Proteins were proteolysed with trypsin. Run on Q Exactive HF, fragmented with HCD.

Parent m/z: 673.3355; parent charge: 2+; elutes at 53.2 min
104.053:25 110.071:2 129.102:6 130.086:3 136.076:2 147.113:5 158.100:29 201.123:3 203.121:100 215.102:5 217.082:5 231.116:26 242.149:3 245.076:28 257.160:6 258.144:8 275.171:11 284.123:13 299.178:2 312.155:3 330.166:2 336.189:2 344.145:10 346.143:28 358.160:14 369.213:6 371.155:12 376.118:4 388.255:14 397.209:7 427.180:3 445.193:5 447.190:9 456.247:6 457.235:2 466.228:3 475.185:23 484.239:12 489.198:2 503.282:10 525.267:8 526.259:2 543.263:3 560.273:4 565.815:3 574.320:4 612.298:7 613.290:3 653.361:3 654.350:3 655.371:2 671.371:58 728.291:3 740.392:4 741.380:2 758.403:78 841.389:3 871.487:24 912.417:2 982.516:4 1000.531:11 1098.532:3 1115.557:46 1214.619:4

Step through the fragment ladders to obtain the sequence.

The precursor is at m/z 673.3355, its charge is 2+, and its neutral mass is 1344.656 Da.

y series, read from the C-terminus, beginning at water plus a proton (19.018):
y1 147.113: +128.095 = K
y2 275.171: +128.058 = Q
y3 388.255: +113.084 = L/I
y4 503.282: +115.027 = D
y5 574.320: +71.038 = A
y6 671.371: +97.051 = P
y7 758.403: +87.032 = S
y8 871.487: +113.084 = L/I
y9 1000.531: +129.044 = E
y10 1115.557: +115.026 = D
y11 1214.619: +99.062 = V
From the end of the y ladder to the whole peptide (MH+): 131.04 = M

Take a proton (1.007) as the start and read the b series from the N-terminus:
b2 231.116: +230.109 = a gap that could be E + T, or M + V
b3 346.143: +115.027 = D
b4 475.185: +129.042 = E

The peptide that matches is MVDEISPADIQK, with a calculated mass of 1344.660 Da. Caveat: nothing in these steps tells L from I.

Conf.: secure
Fragment matches: immonium M 104.053; y1-H2O 129.102; y1-NH3 130.086; y1 147.113; internal IS 201.123; a2 203.121; internal VD 215.102; internal DE-CO 217.082; b2 231.116; internal IQ 242.149; internal DE 245.076; y2-H2O 257.160; y2-NH3 258.144; y2 275.171; internal PAD 284.123; internal EIS-H2O 312.155; internal EIS 330.166; y6++ 336.189; internal VDE 344.145; b3 346.143; internal DEI 358.160; internal ISPA 369.213; internal SPAD 371.155; y3 388.255; internal PADI 397.209; internal DEIS 445.193; a4 447.190; b4 475.185; y4 503.282; internal PADIQ 525.267; y5 574.320; y6-H2O 653.361; y6-NH3 654.350; y6 671.371; y7-H2O 740.392; y7-NH3 741.380; y7 758.403; y8 871.487; y9-H2O 982.516; y9 1000.531; y10-NH3 1098.532; y10 1115.557; y11 1214.619